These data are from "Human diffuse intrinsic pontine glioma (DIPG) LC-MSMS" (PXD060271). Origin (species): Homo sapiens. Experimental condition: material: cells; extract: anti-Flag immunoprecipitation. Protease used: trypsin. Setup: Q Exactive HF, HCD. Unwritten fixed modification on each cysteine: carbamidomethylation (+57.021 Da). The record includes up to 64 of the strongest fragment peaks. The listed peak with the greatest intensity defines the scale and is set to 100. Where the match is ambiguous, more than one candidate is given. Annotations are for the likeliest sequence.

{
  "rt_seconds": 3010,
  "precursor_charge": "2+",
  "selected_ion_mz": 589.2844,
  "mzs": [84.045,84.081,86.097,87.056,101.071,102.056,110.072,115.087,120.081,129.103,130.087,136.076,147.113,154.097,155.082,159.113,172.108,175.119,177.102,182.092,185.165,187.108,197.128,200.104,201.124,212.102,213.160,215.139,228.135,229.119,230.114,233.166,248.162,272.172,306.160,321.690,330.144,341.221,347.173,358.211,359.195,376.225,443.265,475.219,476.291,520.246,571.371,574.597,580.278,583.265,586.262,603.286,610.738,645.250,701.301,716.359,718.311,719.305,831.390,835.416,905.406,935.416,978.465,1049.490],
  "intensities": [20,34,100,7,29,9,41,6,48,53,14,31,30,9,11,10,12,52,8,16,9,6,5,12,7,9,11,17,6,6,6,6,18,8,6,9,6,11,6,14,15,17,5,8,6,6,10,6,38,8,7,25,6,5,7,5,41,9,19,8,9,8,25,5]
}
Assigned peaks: imm(Q-NH3) = 84.045, imm(L/I) = 86.097, imm(N) = 87.056, a1 = 101.071, imm(F) = 120.081, a2 = 172.108, y1 = 175.119, b2-H2O = 182.092, b2 = 200.104, LD-CO internal = 201.124, LD internal = 229.119, b3-NH3 = 330.144, b3 = 347.173, y4 = 475.219, prec-H2O 2+ = 580.278, y5-NH3 = 586.262, y5 = 603.286, y6 = 718.311, y7 = 831.390, y8 = 978.465, y9 = 1049.490
Possible sequences:
1. QAFLDQNADR (99%)
Precursor mass error: +1.6 ppm
Intensity explained: 48%
Cleavages seen: 7 of 9
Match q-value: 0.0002
Stretches of unproven order: N7-D9